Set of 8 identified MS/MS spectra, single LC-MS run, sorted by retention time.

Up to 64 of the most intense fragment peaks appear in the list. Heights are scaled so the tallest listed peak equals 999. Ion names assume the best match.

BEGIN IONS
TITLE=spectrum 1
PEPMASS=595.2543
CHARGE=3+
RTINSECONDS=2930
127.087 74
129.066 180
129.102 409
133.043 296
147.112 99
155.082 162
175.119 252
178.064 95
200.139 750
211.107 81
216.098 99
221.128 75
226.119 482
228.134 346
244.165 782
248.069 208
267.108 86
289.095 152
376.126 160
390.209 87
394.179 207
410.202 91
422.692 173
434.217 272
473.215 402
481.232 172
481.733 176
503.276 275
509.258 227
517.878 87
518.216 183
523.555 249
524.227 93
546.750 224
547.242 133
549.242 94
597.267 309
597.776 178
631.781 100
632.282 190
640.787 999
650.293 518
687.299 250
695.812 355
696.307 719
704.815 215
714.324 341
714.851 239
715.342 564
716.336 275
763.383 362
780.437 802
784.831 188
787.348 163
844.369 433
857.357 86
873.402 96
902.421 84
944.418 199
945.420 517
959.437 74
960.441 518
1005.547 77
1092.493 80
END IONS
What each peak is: {"b2": 129.066, "imm(C(cam))": 133.043, "y1": 175.119, "b3": 216.098, "int SC(+57.02)": 248.069, "int C(+57.02)Q": 289.095, "b4": 376.126, "y6++": 394.179, "y7++": 422.692, "y3": 434.217, "y8++": 473.215, "y13+++": 523.555, "y9++": 546.750, "y4": 549.242, "y10++": 597.267, "y11-H2O++": 631.781, "y5-H2O": 632.282, "y11++": 640.787, "y5": 650.293, "y12-H2O++": 695.812, "y12-NH3++": 696.307, "y12++": 704.815, "y13++": 784.831, "y6": 787.348, "y7": 844.369, "y8": 945.420, "y9": 1092.493}
Potential peptides:
#1 AGSC(+57.02)QSTFTGHTDC(+57.02)VR	very strong
PTMs: carbamidomethylation on C4 and carbamidomethylation on C14
Bonds covered: 13 of 15
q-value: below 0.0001
Precursor neutral mass: 1782.741 Da

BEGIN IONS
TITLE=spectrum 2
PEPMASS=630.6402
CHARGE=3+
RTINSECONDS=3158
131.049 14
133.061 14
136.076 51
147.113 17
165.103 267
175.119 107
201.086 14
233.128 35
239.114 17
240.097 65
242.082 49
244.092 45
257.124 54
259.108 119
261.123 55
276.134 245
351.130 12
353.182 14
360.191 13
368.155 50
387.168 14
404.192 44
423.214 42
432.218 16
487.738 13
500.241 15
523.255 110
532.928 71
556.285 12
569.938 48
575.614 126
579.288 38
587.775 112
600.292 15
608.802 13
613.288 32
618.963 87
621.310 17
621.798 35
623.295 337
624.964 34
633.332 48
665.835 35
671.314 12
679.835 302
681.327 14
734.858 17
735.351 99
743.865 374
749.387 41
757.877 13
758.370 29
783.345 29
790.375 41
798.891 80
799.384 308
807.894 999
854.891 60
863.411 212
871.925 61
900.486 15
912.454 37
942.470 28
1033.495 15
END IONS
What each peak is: {"y1": 175.119, "int AE": 201.086, "int QQ": 257.124, "b2-NH3": 259.108, "b2": 276.134, "b3-NH3": 387.168, "b3": 404.192, "y6++": 423.214, "y3": 432.218, "y7++": 487.738, "y8++": 523.255, "y9++": 587.775, "y10++": 623.295, "prec-NH3+++": 624.964, "y5-H2O": 671.314, "y11++": 679.835, "y12-H2O++": 734.858, "y12-NH3++": 735.351, "y12++": 743.865, "y13-H2O++": 798.891, "y13-NH3++": 799.384, "y13++": 807.894, "y14-NH3++": 863.411, "y14++": 871.925}
Potential peptides:
#1 FQQQLAEAERQEQER	very strong
PTMs: none
Bonds covered: 11 of 14
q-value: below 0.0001
Precursor neutral mass: 1888.899 Da

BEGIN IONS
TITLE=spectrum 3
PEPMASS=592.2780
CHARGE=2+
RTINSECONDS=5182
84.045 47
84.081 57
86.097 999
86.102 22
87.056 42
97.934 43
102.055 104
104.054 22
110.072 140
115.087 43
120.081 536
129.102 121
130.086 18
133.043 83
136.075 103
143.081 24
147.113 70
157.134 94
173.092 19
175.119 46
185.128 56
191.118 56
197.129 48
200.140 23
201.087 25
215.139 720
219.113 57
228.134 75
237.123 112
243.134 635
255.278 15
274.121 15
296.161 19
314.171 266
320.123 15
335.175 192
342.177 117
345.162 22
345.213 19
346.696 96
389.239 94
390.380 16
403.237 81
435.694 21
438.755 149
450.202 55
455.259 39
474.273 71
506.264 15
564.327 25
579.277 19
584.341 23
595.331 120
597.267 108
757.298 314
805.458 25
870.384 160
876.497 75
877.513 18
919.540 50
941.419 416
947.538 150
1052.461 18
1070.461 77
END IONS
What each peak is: {"imm(E-H2O)": 84.045, "imm(K-NH3)": 84.081, "imm(L/I)": 86.097, "imm(E)": 102.055, "imm(M)": 104.054, "imm(F)": 120.081, "y1-H2O": 129.102, "y1-NH3": 130.086, "imm(C(cam))": 133.043, "y1": 147.113, "int AL-CO": 157.134, "int EA-CO": 173.092, "int AL": 185.128, "int EA": 201.087, "a2": 215.139, "b2": 243.134, "int LC(+57.02)": 274.121, "b3-H2O": 296.161, "b3": 314.171, "int FDG": 320.123, "y3": 335.175, "y7++": 435.694, "y4": 450.202, "y5": 597.267, "y6": 757.298, "y7": 870.384, "y8": 941.419, "y9-H2O": 1052.461, "y9": 1070.461}
Potential peptides:
#1 LEALC(+57.02)FDGMK	very strong
PTMs: carbamidomethylation on C5
Bonds covered: 8 of 9
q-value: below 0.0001
Precursor neutral mass: 1182.541 Da

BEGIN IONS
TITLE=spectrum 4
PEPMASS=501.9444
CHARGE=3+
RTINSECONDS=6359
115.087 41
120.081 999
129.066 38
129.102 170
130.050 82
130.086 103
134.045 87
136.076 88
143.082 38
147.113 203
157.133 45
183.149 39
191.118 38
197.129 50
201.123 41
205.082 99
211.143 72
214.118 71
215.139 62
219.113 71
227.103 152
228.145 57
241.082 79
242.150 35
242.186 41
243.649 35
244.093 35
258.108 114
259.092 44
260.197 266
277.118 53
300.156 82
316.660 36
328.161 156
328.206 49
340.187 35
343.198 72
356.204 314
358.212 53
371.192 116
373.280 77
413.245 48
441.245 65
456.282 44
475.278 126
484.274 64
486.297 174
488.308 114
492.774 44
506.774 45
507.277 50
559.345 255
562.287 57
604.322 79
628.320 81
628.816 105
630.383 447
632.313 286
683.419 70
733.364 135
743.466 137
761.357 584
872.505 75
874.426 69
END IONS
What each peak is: {"int AA-CO": 115.087, "imm(F)": 120.081, "y1-H2O": 129.102, "y1-NH3": 130.086, "int AA": 143.082, "y1": 147.113, "b2": 228.145, "int EE-H2O": 241.082, "y2-H2O": 242.186, "int AAD": 258.108, "int EE": 259.092, "y2": 260.197, "int FE": 277.118, "int ADL": 300.156, "b5++": 316.660, "a3": 328.206, "b3": 356.204, "int LAAD": 371.192, "y3": 373.280, "y4": 488.308, "y5": 559.345, "a5": 604.322, "y6": 630.383, "b5": 632.313, "a6": 733.364, "y7": 743.466, "b6": 761.357, "y8": 872.505}
Potential peptides:
#1 RAQFEELAADLLK	very strong
PTMs: none
Bonds covered: 10 of 12
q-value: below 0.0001
Precursor neutral mass: 1502.811 Da

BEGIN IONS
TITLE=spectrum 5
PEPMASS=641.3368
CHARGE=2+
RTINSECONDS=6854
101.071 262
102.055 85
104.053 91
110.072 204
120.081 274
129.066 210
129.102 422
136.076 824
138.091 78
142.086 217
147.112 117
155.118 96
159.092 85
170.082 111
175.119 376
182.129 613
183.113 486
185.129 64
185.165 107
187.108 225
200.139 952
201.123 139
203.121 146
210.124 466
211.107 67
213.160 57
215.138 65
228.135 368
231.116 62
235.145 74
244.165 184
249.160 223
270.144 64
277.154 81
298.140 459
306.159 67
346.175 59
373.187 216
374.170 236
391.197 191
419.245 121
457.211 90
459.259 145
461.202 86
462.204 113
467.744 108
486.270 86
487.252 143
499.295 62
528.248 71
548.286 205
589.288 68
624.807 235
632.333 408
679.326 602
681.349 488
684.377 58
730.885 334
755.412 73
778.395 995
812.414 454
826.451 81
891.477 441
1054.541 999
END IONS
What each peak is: {"a1": 101.071, "imm(E)": 102.055, "imm(M)": 104.053, "imm(Y)": 136.076, "y1": 175.119, "int IV-CO": 185.165, "a2": 200.139, "int VM-CO": 203.121, "b2-H2O": 210.124, "b2-NH3": 211.107, "int IV": 213.160, "b2": 228.135, "int VM": 231.116, "int YI-CO": 249.160, "int YI": 277.154, "y2": 306.159, "b3-H2O": 373.187, "b3-NH3": 374.170, "b3": 391.197, "y3": 419.245, "b4-H2O": 486.270, "b4-NH3": 487.252, "y4": 548.286, "prec-H2O++": 632.333, "y5": 679.326, "y6": 778.395, "y7": 891.477, "y8": 1054.541}
Potential peptides:
#1 QVYIVMELMR	very strong
PTMs: none
Bonds covered: 8 of 9
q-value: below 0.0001
Precursor neutral mass: 1280.659 Da

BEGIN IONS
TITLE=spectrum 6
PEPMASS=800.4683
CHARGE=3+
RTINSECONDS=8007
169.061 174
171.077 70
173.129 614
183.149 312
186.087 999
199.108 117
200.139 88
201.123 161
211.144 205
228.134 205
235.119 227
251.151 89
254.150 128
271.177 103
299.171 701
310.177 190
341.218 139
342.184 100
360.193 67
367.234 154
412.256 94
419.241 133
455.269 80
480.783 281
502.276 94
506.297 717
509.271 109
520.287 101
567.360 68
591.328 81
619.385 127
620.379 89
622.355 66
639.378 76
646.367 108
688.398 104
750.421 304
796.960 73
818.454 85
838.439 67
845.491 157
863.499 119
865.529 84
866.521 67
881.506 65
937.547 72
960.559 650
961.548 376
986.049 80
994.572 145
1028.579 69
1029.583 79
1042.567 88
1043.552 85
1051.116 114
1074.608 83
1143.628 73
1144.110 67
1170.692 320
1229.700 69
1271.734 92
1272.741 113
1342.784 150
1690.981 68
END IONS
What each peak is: {"b2-NH3": 169.061, "int PL-CO": 183.149, "b2": 186.087, "int TP": 199.108, "int NL-CO": 200.139, "int PL": 211.144, "int NL": 228.134, "int PH": 235.119, "int HL": 251.151, "a3": 271.177, "b3": 299.171, "y2": 310.177, "int NLL": 341.218, "int PIM": 342.184, "int PVY": 360.193, "b4": 412.256, "int IAPH": 419.241, "int LPIM": 455.269, "y8++": 480.783, "y4": 506.297, "b5-NH3": 509.271, "int PHLAT": 520.287, "y5": 619.385, "b6-NH3": 622.355, "b6": 639.378, "y6": 750.421, "y14++": 796.960, "y15++": 845.491, "y7": 863.499, "y17++": 937.547, "y8": 960.559, "y18-NH3++": 986.049, "y18++": 994.572, "y19++": 1051.116, "y10": 1170.692, "b12": 1229.700, "y11": 1271.734, "y11 13C": 1272.741, "y12": 1342.784}
Potential peptides:
#1 ANLLNIAPHLATPLPIMLPVYK	very strong
PTMs: none
Bonds covered: 16 of 21
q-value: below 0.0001
Precursor neutral mass: 2398.383 Da

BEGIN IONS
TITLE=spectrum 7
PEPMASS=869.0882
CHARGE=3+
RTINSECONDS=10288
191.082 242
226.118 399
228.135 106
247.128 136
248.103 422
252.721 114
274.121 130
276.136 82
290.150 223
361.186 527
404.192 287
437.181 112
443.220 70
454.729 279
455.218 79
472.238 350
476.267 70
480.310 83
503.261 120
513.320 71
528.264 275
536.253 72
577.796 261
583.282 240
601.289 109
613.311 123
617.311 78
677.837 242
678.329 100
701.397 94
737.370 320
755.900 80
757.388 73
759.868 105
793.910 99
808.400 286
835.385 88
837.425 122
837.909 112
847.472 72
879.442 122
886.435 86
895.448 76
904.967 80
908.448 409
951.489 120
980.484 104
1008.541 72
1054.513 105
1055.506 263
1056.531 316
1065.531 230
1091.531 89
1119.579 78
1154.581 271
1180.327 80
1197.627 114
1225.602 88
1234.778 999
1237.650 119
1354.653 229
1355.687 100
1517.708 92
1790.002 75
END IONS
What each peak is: {"b4-NH3++": 226.118, "y2": 247.128, "b8++": 454.729, "y4-NH3": 455.218, "y4": 472.238, "int LFQN": 503.261, "b9++": 528.264, "b10++": 577.796, "b5": 583.282, "b11++": 613.311, "b12++": 677.837, "b8": 908.448, "b9": 1055.506, "b10": 1154.581, "a11": 1197.627, "b11": 1225.602, "b12": 1354.653, "b13": 1517.708}
Potential peptides:
#1 VRPDDPIDFVAEYLFQNNPQID	strong
PTMs: none
Bonds covered: 9 of 21
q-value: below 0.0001
Precursor neutral mass: 2604.243 Da

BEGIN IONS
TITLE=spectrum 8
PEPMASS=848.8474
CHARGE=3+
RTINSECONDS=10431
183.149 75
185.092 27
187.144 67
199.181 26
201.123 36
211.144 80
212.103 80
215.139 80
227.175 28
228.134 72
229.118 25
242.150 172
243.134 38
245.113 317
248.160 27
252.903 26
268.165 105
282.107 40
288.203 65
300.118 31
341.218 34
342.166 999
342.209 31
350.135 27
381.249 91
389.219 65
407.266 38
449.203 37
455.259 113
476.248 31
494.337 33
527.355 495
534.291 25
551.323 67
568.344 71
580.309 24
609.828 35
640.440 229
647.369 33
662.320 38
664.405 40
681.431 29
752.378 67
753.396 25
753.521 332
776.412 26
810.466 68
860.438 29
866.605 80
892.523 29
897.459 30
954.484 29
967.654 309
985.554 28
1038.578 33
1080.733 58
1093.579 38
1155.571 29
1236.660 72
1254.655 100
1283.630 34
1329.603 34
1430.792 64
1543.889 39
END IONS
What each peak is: {"int PL-CO": 183.149, "y3++": 187.144, "int LL-CO": 199.181, "int EV-CO": 201.123, "int PL": 211.144, "int IT": 215.139, "int LL": 227.175, "b2": 228.134, "int EV": 229.118, "int LE": 243.134, "int IPG": 268.165, "int NLL": 341.218, "int IIPG": 381.249, "b4": 455.259, "y5": 527.355, "b5-NH3": 551.323, "b5": 568.344, "y6": 640.440, "b6-NH3": 664.405, "b6": 681.431, "y7": 753.521, "b7": 810.466, "y8": 866.605, "b8-NH3": 892.523, "y9": 967.654, "b9": 1038.578, "y10": 1080.733, "b11-H2O": 1236.660, "b11": 1254.655}
Potential peptides:
#1 LNNLLLEVETDPLITLIIPGIIK	very strong
PTMs: none
Bonds covered: 14 of 22
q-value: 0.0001
Precursor neutral mass: 2543.520 Da

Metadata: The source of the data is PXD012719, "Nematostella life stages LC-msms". Derived from Nematostella vectensis. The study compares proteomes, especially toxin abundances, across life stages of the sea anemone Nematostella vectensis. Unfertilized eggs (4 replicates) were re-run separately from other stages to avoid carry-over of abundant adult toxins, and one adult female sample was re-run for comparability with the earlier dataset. Digestion was done with trypsin. Note that the data were acquired on Q Exactive with HCD fragmentation.